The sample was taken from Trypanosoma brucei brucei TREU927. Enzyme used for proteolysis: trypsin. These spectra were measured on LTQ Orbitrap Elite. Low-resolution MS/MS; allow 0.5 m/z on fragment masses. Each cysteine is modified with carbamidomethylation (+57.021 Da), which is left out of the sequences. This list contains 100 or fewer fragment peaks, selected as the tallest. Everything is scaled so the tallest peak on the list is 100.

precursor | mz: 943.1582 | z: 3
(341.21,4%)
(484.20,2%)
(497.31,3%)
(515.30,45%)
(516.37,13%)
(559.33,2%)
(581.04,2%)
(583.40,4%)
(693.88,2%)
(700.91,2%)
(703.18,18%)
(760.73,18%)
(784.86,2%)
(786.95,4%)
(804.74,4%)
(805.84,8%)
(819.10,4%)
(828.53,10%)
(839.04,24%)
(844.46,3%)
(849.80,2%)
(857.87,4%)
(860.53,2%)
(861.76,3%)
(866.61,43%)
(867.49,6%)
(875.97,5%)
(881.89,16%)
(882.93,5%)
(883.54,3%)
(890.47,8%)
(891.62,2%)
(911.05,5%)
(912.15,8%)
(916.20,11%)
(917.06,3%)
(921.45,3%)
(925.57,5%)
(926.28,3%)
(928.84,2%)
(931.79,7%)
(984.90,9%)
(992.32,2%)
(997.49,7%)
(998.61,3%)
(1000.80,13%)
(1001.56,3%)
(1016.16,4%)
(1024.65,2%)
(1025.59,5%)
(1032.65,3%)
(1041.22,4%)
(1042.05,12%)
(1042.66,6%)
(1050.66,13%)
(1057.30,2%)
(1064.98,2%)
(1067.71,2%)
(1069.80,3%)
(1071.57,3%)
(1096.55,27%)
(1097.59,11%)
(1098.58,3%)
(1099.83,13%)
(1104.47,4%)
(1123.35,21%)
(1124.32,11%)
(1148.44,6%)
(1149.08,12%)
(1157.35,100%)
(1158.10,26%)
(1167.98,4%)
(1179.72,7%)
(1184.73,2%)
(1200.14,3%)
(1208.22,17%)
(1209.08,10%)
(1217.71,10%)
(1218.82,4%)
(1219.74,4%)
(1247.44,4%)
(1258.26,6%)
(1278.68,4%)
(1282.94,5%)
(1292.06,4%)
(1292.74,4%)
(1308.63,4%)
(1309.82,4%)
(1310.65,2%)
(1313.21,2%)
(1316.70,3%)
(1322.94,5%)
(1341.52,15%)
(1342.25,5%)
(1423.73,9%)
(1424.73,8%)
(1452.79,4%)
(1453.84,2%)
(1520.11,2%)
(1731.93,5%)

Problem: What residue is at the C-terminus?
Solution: K (lysine).

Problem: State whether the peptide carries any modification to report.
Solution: No reportable modification.

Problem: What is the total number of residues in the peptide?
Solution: 26 residues in total.

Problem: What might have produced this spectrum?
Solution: {"ALEVGIYNHVPDDGRTYVVVDPTAVK": "99%"}

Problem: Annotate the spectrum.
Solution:
* 515.30 = y5
* 828.53 = y8 +VVD
* 703.18 = y13++
* 760.73 = y14++ +D
* 1731.93 = y16 +PD
* 866.61 = y16++
* 916.20 = y17++ +V
* 984.90 = y18++ +H
* 1123.35 = y20++ +YN
* 1179.72 = y21++ +I
* 1208.22 = y22++ +G
* 805.84 = y22+++
* 839.04 = y23+++ +V
* 881.89 = y24+++ +E
* 583.40 = b6
* 997.49 = b9 +YNH
* 1096.55 = b10 +V
* 1308.63 = b12 +PD
* 1423.73 = b13 +D
* 819.10 = b15++ +GR
* 1000.80 = b18++ +TYV
* 1099.83 = b20++ +VV
* 1157.35 = b21++ +D
* 1341.52 = b25++
* 497.31 = y5-H2O
* 516.37 = y5 iso1
* 998.61 = b9 iso1
* 1097.59 = b10 iso1
* 1424.73 = b13 iso1